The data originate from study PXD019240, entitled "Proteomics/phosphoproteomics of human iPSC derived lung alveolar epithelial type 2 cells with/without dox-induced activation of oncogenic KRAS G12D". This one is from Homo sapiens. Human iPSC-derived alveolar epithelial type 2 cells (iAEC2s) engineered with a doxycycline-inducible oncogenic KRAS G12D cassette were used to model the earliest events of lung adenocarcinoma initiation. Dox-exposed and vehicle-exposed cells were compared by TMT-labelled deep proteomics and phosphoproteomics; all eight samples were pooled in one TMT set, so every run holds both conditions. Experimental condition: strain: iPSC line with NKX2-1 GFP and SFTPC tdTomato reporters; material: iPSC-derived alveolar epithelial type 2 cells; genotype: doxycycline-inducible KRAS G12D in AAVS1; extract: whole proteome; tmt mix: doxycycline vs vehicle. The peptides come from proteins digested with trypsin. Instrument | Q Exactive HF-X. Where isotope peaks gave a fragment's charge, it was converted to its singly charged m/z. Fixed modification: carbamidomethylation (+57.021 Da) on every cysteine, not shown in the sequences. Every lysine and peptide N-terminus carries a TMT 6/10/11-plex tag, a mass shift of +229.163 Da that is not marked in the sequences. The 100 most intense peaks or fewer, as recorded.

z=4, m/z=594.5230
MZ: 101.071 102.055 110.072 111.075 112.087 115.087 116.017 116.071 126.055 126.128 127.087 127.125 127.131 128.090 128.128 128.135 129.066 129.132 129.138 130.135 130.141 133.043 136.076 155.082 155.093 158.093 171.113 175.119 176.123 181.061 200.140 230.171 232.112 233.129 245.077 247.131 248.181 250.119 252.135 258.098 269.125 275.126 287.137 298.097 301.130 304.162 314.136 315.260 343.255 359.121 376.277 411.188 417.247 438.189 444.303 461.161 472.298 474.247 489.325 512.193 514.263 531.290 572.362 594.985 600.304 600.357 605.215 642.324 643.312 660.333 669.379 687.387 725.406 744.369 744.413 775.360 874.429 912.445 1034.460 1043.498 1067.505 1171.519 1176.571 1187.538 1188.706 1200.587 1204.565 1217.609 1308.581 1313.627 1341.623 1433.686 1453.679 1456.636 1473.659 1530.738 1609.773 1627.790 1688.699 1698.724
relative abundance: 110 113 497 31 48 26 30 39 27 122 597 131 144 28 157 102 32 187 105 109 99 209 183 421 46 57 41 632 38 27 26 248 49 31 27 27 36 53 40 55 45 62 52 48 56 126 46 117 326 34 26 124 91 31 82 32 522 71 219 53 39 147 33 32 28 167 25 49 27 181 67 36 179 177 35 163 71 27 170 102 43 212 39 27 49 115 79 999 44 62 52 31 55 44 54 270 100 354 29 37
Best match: LEQSGCYHHCVDENIER
Reliability: 0.99
Mods: only the fixed ones; Chemical formula: C95[13C]4H152N29[15N]O34S2; Theoretical neutral mass: 2374.0633 Da; Explained intensity: 59%; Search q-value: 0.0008; Measured neutral mass: 2374.063 Da; Residues the ladder does not order: C6-Y7
Matched peaks:
mz,ion
175.12,y1
304.16,y2
417.25,y3
531.29,y4
660.33,y5
775.36,y6
874.43,y7
1034.46,y8
1171.52,y9
1308.58,y10
1688.70,y13
343.26,b1
472.30,b2
600.36,b3
687.39,b4
744.41,b5
1067.51,b7
1204.57,b8
1341.62,b9
158.09,y1-17
287.14,y2-17
514.26,y4-17
642.32,y5-18
643.31,y5-17
669.38,b4-18
1187.54,b8-17
1698.72,b12-17
315.26,a1
444.30,a2
572.36,a3
1176.57,a8
1313.63,a9
245.08,internal-DE
247.13,internal-HH-28
275.13,internal-HH
298.10,internal-HC
301.13,internal-YH
359.12,internal-DEN
438.19,internal-YHH
461.16,internal-CYH
512.19,internal-HCVD
101.07,immonium Q
102.06,immonium E
110.07,immonium H
112.09,immonium R-17
133.04,immonium C(cam)
136.08,immonium Y
230.17,cleaved tag
126.13,reporter ion
127.13,reporter ion
127.13,reporter ion
128.13,reporter ion
128.14,reporter ion
129.13,reporter ion
129.14,reporter ion
130.14,reporter ion
130.14,reporter ion
111.08,immonium H M+1
176.12,y1 M+1